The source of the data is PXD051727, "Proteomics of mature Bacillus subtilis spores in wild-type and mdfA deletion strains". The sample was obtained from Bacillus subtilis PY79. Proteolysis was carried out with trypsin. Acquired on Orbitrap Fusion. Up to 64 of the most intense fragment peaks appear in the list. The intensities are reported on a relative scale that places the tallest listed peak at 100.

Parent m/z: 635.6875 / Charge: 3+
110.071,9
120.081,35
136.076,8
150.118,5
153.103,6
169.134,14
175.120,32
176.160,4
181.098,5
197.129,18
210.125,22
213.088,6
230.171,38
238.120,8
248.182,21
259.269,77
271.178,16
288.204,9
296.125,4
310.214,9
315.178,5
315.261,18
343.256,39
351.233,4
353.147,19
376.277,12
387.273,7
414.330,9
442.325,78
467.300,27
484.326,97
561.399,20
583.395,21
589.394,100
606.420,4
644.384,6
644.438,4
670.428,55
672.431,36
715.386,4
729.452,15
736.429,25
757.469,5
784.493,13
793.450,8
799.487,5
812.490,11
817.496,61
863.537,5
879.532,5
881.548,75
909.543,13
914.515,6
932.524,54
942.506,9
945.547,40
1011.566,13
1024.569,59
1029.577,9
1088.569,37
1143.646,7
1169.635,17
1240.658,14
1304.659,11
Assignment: (+229.16)-IVFM(+15.99)GT(-18.01)PDFSVPVLR
Reliability: 0.80
Competing matches: (+229.16)-IVFM(+15.99)GTPD(-18.01)FSVPVLR (confidence 0.10)
Protein: Methionyl-tRNA formyltransferase (fmt, P94463)
Location: 4-18
Precursor neutral mass: 1904.041 Da
Annotated peaks for the first candidate:
110.071,9 <?>
120.081,35 <imm. F>
136.076,8 <?>
150.118,5 <?>
153.103,6 <int(T(-18.01)P-CO)>
169.134,14 <int(VP-CO)>
175.120,32 <y1>
176.160,4 <?>
181.098,5 <int(T(-18.01)P)>
197.129,18 <int(VP)>
210.125,22 <?>
213.088,6 <int(PD)>
230.171,38 <intact tag>
238.120,8 <int(GT(-18.01)P)>
248.182,21 <?>
259.269,77 <?>
271.178,16 <y2-NH3>
288.204,9 <y2>
296.125,4 <int(T(-18.01)PD)>
310.214,9 <int(PVL)>
315.178,5 <?>
315.261,18 <a1>
343.256,39 <b1>
351.233,4 <?>
353.147,19 <int(GT(-18.01)PD)>
376.277,12 <?>
387.273,7 <y3>
414.330,9 <a2>
442.325,78 <b2>
467.300,27 <y4-NH3>
484.326,97 <y4>
561.399,20 <a3>
583.395,21 <y5>
589.394,100 <b3>
606.420,4 <?>
644.384,6 <?>
644.438,4 <?>
670.428,55 <y6>
672.431,36 <b4-CH4SO>
715.386,4 <?>
729.452,15 <b5-CH4SO>
736.429,25 <b4>
757.469,5 <?>
784.493,13 <?>
793.450,8 <b5>
799.487,5 <y7-H2O>
812.490,11 <b6-CH4SO>
817.496,61 <y7>
863.537,5 <?>
879.532,5 <?>
881.548,75 <?>
909.543,13 <b7-CH4SO>
914.515,6 <y8-H2O>
932.524,54 <y8>
942.506,9 <?>
945.547,40 <?>
1011.566,13 <y9-H2O>
1024.569,59 <b8-CH4SO>
1029.577,9 <y9>
1088.569,37 <b8>
1143.646,7 <?>
1169.635,17 <y11>
1240.658,14 <?>
1304.659,11 <b10-H2O>